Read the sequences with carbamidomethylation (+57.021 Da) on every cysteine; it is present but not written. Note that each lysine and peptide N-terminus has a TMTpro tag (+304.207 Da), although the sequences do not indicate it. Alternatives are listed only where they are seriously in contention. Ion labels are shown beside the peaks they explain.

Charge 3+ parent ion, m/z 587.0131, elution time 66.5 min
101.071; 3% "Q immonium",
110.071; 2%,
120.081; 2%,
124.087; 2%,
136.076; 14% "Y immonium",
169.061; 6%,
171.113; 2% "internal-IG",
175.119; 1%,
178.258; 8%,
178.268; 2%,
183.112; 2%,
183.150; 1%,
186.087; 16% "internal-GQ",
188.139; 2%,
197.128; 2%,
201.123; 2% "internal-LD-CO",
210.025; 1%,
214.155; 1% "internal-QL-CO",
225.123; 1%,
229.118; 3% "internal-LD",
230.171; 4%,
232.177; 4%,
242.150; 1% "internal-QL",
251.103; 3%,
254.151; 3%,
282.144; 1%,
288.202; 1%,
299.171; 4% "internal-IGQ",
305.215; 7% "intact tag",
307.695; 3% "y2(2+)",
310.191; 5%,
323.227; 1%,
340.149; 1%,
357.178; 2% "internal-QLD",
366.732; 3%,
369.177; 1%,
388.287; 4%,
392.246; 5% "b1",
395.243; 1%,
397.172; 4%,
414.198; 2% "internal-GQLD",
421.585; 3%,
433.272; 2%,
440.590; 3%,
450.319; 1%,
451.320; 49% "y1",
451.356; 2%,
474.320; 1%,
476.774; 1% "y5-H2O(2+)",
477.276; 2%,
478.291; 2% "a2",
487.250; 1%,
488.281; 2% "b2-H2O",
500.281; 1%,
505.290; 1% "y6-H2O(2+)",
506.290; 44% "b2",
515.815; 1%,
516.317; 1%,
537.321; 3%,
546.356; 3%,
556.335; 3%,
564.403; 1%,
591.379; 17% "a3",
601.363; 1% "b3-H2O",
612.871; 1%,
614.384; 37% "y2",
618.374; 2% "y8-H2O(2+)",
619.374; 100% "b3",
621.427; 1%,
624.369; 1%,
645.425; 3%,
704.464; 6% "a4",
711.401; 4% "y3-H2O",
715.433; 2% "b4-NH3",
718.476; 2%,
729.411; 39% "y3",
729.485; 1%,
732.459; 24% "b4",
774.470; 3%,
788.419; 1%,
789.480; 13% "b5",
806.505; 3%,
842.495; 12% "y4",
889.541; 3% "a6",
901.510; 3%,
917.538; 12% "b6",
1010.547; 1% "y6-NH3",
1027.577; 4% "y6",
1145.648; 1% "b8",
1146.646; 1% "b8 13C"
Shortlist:
1. SNLIGQLDYK (very high)
Matched intensity: 79% | Cleavages seen: 9 of 9 | Protein match: Trifunctional enzyme subunit alpha, mitochondrial (Hadha, Q8BMS1) | Position in protein: 427-436 | Taxon: Mus musculus | Specificity: one end was not made by the enzyme | Order not shown by the fragments: none

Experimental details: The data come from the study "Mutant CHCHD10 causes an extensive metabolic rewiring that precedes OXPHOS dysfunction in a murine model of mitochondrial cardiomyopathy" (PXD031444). Derived from Mus musculus. Conditions of this sample: material: heart. Enzymatic digestion was performed using trypsin. Acquired on Orbitrap Fusion Lumos with HCD.